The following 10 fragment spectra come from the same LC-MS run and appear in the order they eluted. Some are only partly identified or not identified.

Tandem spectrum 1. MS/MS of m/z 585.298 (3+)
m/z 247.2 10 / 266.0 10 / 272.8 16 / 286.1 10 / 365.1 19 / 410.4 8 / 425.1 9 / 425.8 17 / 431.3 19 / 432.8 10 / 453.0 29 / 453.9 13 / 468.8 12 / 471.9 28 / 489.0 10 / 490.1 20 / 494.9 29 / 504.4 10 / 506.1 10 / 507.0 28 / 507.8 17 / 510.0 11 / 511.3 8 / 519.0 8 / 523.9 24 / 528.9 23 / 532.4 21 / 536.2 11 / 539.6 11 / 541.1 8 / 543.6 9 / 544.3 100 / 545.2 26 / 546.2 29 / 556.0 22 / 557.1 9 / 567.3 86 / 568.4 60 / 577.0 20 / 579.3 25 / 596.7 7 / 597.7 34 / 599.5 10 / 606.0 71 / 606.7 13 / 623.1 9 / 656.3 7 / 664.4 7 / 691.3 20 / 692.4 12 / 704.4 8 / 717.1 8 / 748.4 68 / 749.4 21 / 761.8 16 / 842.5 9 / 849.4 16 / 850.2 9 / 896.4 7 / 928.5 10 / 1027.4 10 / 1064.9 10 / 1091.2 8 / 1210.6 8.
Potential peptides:
1. GPRGAAGPP[Oxidation]GATGFP[Oxidation]GAAGR, medium
Peak identities: y6²⁺ 272.8 | y3-NH3 286.1 | y5 431.3 | b12-H2O²⁺ 494.9 | b13²⁺ 532.4 | y6 544.3 | y6 iso1 545.2 | y12²⁺ 546.2 | b7 567.3 | parent-H2O³⁺ 579.3 | b14-H2O²⁺ 596.7 | b14²⁺ 606.0 | y14²⁺ 623.1 | b8 664.4 | y7 691.3 | y8 748.4 | y8 iso1 749.4 | b18²⁺ 761.8 | y9 849.4 | y9 iso1 850.2 | b14 1210.6

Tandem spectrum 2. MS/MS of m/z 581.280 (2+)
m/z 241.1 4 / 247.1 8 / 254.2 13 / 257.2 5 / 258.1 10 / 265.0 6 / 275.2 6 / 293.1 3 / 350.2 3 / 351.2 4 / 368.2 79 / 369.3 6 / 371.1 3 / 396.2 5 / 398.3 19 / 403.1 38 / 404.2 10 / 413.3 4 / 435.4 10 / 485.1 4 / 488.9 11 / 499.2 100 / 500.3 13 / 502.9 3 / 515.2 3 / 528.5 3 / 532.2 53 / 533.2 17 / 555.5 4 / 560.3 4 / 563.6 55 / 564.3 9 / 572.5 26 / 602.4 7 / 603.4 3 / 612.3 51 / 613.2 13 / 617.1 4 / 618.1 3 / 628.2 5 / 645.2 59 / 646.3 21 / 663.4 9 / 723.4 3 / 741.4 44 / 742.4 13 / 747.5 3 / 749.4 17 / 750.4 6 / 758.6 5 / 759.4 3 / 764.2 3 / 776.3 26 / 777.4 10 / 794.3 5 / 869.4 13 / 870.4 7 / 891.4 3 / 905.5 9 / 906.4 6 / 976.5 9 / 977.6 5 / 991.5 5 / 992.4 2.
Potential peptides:
1. EYQELMNTK[Label:13C(6)], high
Modified residues: a heavy SILAC label on K9; Matched intensity: 70%; Cleavages seen: 6 of 8
Peak identities: y2 254.2 | a2 265.0 | b2-H2O 275.2 | b2 293.1 | y3-H2O 350.2 | y3-NH3 351.2 | y3 368.2 | y3 iso1 369.3 | b3-H2O 403.1 | y7²⁺ 435.4 | y4 499.2 | y4 iso1 500.3 | b4-H2O 532.2 | b4-H2O iso1 533.2 | parent-H2O²⁺ 572.5 | y5 612.3 | y5 iso1 613.2 | b5-H2O 645.2 | b5 663.4 | y6-H2O 723.4 | y6 741.4 | y6 iso1 742.4 | b6-H2O 776.3 | b6-H2O iso1 777.4 | b6 794.3 | y7 869.4 | y7 iso1 870.4 | b7-NH3 891.4 | b8-H2O 991.5

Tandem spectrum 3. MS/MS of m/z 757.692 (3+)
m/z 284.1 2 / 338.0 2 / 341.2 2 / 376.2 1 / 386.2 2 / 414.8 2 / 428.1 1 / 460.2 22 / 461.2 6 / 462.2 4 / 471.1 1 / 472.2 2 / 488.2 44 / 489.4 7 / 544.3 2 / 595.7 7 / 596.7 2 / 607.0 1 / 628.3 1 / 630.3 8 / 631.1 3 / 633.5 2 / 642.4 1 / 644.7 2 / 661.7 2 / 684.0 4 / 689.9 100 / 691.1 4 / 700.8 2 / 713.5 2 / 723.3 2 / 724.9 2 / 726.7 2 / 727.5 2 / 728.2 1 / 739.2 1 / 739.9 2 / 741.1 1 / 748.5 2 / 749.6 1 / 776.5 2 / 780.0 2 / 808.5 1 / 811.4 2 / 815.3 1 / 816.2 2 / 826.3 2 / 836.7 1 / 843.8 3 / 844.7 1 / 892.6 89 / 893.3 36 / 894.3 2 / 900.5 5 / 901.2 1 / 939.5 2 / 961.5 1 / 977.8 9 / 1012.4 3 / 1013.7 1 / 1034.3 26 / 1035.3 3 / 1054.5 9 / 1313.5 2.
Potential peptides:
1. GFP[Oxidation]GLPGPSGEP[Oxidation]GKQGPSGSSGER, very low
2. GFPGLP[Oxidation]GPSGEP[Oxidation]GKQGPSGSSGER, very low
Positional isomers that this scan does not fully resolve.
Peak identities under the best match: a5 460.2 | b5 488.2 | b5 iso1 489.4 | y13²⁺ 630.3 | y22³⁺ 689.9 | y15²⁺ 723.3 | y18²⁺ 843.8 | y19²⁺ 892.6 | y21²⁺ 977.8 | b11 1012.4 | y22²⁺ 1034.3

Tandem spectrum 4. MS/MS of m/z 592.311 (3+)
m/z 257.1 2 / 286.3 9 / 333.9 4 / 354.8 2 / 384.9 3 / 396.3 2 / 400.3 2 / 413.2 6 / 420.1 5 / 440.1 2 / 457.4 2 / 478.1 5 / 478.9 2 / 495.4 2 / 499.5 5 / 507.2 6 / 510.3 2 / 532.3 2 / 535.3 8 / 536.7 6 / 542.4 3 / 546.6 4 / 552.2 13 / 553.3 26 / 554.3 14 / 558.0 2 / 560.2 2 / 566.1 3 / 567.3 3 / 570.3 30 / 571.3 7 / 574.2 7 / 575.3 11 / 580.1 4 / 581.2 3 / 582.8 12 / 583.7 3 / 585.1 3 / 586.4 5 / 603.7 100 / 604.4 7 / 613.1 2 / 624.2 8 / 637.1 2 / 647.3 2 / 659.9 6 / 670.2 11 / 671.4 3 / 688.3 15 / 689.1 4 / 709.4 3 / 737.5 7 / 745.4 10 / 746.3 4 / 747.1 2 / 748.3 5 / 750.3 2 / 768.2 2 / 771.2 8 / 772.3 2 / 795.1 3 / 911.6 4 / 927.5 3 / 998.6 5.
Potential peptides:
1. DGLNGLP[Oxidation]GPIGP[Oxidation]P[Oxidation]GPRGR, low
2. DGLNGLP[Oxidation]GPIGPP[Oxidation]GP[Oxidation]RGR, very low
Positional isomers that this scan does not fully resolve.
Peak identities under the best match: b3 286.3 | b5 457.4 | y5 542.4 | b6-H2O or b12-H2O²⁺ 552.2 | b6-NH3 553.3 | b6 570.3 | b6 iso1 571.3 | y12²⁺ 603.7 | y13²⁺ 659.9 | y14²⁺ 688.3 | y15²⁺ 745.4

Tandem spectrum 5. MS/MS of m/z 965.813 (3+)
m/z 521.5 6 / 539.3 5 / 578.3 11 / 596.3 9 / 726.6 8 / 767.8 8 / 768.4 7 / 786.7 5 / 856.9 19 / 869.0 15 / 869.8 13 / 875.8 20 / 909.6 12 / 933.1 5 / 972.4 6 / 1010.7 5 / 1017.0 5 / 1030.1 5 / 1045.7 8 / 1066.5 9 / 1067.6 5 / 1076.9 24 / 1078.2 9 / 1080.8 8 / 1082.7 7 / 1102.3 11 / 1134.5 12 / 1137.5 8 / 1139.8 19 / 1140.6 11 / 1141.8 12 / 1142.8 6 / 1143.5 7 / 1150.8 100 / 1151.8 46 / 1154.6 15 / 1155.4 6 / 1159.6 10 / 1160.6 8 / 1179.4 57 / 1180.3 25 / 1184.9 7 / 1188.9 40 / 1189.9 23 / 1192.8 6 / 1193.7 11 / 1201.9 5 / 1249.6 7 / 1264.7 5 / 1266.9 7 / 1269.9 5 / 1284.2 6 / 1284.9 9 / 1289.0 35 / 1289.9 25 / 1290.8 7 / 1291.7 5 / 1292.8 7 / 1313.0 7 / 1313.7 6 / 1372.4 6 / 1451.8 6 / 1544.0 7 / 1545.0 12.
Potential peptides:
1. GLTGPIGPP[Oxidation]GPAGAP[Oxidation]GDKGEAGPSGPP[Oxidation]GPTGAR, very low
Peak identities: b6-H2O 521.5 | b6 539.3 | b7-H2O 578.3 | b7 596.3 | y16²⁺ 726.6 | y8 768.4 | y19²⁺ 869.0 | y30³⁺ 875.8 | y21²⁺ 933.1 | y23²⁺ 1017.0 | y24²⁺ 1045.7 | y12 1066.5 | y12 iso1 1067.6 | y25²⁺ 1102.3 | y13 1137.5 | y26-H2O²⁺ or b14-H2O 1141.8 | y26²⁺ 1150.8 | b14 1159.6 | b14 iso1 1160.6 | y27²⁺ 1179.4 | y14-NH3 1249.6 | y29²⁺ 1284.2 | y30²⁺ 1313.0 | y16 1451.8

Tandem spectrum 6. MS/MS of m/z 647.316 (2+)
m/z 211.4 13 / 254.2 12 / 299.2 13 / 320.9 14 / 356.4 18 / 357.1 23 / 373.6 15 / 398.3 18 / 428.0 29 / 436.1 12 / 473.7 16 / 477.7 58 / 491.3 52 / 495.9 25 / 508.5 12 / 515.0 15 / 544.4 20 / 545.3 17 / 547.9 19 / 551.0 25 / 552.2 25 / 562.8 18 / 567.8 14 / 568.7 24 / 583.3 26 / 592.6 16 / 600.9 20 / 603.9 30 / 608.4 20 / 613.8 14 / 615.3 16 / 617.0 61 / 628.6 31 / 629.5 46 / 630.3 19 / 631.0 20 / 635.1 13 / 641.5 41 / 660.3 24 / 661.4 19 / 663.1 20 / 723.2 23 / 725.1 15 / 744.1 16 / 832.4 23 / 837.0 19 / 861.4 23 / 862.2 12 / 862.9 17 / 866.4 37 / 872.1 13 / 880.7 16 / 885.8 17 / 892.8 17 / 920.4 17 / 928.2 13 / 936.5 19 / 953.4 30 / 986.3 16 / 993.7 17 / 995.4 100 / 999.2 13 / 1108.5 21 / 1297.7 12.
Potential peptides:
1. NALESYAFNMK[Label:13C(6)], high
Modified residues: a heavy SILAC label on K11; Matched intensity: 17%; Cleavages seen: 4 of 10
Peak identities: b3 299.2 | y3 398.3 | b4 428.0 | b6-H2O 660.3 | y7 866.4 | y8 995.4 | y9 1108.5

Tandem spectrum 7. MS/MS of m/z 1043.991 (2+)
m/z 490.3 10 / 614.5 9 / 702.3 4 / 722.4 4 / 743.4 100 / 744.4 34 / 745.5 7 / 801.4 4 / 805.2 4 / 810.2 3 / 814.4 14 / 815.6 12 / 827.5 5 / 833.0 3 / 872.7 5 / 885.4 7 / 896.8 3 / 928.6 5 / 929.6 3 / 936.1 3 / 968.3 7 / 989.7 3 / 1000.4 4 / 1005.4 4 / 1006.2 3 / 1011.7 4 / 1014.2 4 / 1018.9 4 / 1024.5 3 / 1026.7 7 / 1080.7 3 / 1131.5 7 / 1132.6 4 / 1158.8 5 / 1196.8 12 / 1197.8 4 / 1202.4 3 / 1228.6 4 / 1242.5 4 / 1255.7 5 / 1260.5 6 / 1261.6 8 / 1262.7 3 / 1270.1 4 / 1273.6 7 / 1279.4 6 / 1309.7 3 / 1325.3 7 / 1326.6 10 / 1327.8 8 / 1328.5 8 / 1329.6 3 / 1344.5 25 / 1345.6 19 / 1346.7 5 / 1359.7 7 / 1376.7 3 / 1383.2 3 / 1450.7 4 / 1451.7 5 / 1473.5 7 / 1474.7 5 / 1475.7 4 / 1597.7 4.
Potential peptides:
1. GQ[Deamidated]VGGDVNVEMDAAPGVDLSR, medium
2. GQVGGDVN[Deamidated]VEMDAAPGVDLSR, very low
Positional isomers that this scan does not fully resolve.
Peak identities under the best match: y4 490.3 | y7 743.4 | y7 iso1 744.4 | y8 814.4 | y9 885.4 | y10 1000.4 | y11 1131.5 | y11 iso1 1132.6 | b12 1202.4 | y12-H2O 1242.5 | y12 1260.5 | b13 1273.6 | b14-H2O 1326.6 | b14 1344.5 | b14 iso1 1345.6 | y13 1359.7 | b17 1597.7

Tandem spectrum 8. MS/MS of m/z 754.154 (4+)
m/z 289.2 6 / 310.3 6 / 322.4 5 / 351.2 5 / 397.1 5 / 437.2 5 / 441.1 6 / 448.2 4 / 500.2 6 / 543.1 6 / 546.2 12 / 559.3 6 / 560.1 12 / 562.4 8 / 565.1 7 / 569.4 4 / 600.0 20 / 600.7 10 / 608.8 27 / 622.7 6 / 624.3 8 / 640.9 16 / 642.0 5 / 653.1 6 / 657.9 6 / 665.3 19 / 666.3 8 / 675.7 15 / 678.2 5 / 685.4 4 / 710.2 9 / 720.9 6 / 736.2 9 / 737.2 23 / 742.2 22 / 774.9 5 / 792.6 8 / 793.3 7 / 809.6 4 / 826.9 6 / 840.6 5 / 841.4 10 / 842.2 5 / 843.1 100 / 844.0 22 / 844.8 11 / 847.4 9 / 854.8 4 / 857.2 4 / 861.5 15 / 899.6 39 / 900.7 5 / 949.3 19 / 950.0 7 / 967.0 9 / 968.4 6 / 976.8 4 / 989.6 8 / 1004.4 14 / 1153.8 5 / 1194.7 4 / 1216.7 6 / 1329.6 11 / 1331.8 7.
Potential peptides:
1. HIADLAGNPDLVLPVPAFNVINGGSHAGNK[Label:13C(6)], fairly high
Modified residues: a heavy SILAC label on K30; Matched intensity: 43%; Cleavages seen: 7 of 29; Species: Mus musculus
Peak identities: y6²⁺ 310.3 | b4 437.2 | b11²⁺ 559.3 | y18³⁺ or b12-H2O²⁺ 600.0 | b12²⁺ 608.8 | b13²⁺ 665.3 | b7 678.2 | b8 or y24-H2O³⁺ 792.6 | y17²⁺ 843.1 | y9 or b17²⁺ 847.4 | y18²⁺ 899.6 | y19²⁺ 949.3 | b10 1004.4 | b12 1216.7 | b13 1329.6

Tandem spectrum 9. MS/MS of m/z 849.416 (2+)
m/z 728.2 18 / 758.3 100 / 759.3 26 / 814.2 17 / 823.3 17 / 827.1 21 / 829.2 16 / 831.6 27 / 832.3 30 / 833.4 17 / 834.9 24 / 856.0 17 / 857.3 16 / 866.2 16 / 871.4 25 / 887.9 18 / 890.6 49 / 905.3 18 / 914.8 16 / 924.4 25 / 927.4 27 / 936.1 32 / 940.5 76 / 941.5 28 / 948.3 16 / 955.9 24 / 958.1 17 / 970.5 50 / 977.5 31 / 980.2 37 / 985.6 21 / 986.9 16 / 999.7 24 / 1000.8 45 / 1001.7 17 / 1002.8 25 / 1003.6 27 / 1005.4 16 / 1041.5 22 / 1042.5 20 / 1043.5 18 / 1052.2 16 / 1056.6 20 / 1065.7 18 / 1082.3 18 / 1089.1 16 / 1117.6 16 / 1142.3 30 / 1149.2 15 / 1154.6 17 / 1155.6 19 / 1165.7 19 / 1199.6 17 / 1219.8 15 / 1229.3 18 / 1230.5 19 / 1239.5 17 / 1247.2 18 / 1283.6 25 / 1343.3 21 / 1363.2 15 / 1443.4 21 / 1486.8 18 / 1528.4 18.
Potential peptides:
1. DLADELALVDVM[Oxidation]EDK[Label:13C(6)], medium
Peak identities: b7 728.2 | y6 758.3 | y6 iso1 759.3 | b8-H2O 823.3 | y7 857.3 | b9 940.5 | b9 iso1 941.5 | y8 970.5 | y9 1041.5 | y10 or b11 1154.6 | y11 or b12-H2O 1283.6

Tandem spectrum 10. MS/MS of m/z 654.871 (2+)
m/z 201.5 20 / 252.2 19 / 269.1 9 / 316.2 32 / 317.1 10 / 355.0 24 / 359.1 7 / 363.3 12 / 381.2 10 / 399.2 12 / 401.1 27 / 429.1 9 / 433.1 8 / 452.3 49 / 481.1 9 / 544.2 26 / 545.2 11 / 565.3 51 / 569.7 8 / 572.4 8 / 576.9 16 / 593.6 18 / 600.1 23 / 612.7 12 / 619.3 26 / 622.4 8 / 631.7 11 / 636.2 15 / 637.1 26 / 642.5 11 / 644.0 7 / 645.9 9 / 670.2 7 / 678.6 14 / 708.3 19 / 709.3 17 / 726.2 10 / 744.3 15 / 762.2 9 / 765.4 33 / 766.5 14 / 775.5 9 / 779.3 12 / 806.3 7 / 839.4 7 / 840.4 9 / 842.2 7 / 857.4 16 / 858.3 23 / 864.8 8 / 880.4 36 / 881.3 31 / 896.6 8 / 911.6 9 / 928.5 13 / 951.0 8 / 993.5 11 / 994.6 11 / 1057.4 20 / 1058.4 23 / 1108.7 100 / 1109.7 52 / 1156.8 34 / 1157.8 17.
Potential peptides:
1. SLDLDSIIAEVK[Label:13C(6)], high
Modified residues: a heavy SILAC label on K12; Matched intensity: 55%; Cleavages seen: 10 of 11
Peak identities: y2 252.2 | b3 316.2 | y3-H2O 363.3 | y3 381.2 | a4 401.1 | b4 429.1 | y4 452.3 | b5 544.2 | b5 iso1 545.2 | y5 565.3 | parent-H2O²⁺ 645.9 | y6 678.6 | b7 744.3 | y7 765.4 | y7 iso1 766.5 | b8-H2O 839.4 | b8 857.4 | y8 880.4 | b9 928.5 | y9 993.5 | b10 1057.4 | y10 1108.7 | y10 iso1 1109.7 | b11 1156.8 | b11 iso1 1157.8

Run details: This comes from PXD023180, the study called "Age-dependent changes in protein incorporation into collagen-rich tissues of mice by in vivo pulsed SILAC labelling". Derived from Mus musculus. Experimental condition: treatment: pulsed SILAC heavy lysine diet. The enzyme used for digestion was trypsin. Peptides were fragmented with CID. Fragment tolerance: 0.5 m/z.